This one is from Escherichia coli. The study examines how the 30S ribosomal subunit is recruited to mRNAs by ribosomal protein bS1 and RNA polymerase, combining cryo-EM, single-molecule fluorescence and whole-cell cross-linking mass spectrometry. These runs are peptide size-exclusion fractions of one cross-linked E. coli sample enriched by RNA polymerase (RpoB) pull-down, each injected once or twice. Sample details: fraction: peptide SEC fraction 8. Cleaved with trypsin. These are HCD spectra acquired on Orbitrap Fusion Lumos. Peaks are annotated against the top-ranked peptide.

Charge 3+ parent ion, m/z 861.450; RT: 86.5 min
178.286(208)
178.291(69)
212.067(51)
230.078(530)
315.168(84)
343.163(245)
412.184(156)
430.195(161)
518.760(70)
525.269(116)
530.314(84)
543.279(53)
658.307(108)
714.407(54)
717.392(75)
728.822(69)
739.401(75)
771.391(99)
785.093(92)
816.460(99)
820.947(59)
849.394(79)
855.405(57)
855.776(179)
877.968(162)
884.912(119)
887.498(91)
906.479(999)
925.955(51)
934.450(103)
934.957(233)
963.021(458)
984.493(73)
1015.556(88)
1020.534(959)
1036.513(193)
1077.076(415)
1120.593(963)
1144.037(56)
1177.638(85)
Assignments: 820.947 = y14++; 877.968 = y15++; 906.479 = y16++; 963.021 = y17++; 1020.534 = y18++; 1077.076 = y19++; 1120.593 = y20++; 785.093 = y21+++; 230.078 = b2+; 343.163 = b3+; 430.195 = b4+; 543.279 = b5+; 658.307 = b6+; 771.391 = b7+; 212.067 = b2-H2O+; 412.184 = b4-H2O+; 525.269 = b5-H2O+; 315.168 = a3+; 855.776 = prec-NH3+++
Peptide: DNISLDLGNNAEAVILRE[Methyl]DMLPR - 0.10; DNISLDLGNNAE[Methyl]AVILREDMLPR - 0.10; DNISLDLGNNAEAVILREDMLPR[Methyl] - 0.10; DNISLDLGNNAEAVILR[Methyl]EDMLPR - 0.05; something unlisted - 0.65
The doubt is over which residue is modified.
Neutral mass: 2581.328 Da